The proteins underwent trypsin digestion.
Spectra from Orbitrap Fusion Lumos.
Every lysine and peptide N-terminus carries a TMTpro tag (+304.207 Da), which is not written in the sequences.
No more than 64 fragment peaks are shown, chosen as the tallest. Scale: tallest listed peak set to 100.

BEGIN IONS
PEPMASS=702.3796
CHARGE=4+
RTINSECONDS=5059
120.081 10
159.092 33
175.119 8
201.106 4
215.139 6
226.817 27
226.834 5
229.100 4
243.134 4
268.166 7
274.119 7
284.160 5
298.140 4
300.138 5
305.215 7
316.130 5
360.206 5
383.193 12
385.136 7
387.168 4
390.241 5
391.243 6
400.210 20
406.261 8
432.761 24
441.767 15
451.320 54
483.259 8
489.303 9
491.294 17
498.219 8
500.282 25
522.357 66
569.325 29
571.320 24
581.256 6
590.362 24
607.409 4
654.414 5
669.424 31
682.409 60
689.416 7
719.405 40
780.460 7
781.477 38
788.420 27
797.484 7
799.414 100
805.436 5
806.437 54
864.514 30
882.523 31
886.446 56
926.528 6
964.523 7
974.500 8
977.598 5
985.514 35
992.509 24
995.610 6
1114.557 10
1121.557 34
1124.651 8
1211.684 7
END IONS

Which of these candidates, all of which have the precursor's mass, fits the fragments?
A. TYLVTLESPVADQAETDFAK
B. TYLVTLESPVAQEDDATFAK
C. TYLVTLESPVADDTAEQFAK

Selected: C, TYLVTLESPVADDTAEQFAK.

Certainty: high, 99%
Peak annotations: 451.320 [y1 +K], 522.357 [y2 +A], 669.424 [y3 +F], 797.484 [y4 +Q], 926.528 [y5 +E], 406.261 [b1 +T], 569.325 [b2 +Y], 682.409 [b3 +L], 781.477 [b4 +V], 882.523 [b5 +T], 995.610 [b6 +L], 1124.651 [b7 +E], 1211.684 [b8 +S], 780.460 [y4-NH3], 864.514 [b5-H2O], 977.598 [b6-H2O], 654.414 [a3], 268.166 [PVA internal], 284.160 [SPV internal], 383.193 [PVAD internal], 498.219 [PVADD internal], 120.081 [imm. F], 305.215 [whole tag]
Looks chimeric with: WVESWEVSPMAPVER/3 at m/z 702.69, with 175.119 [y1], 500.282 [y4], 571.320 [y5], 590.362 [b2], 719.405 [b3], 799.414 [y7], 806.437 [b4], 886.446 [y8], 985.514 [y9], 992.509 [b5], 1114.557 [y10], 1121.557 [b6]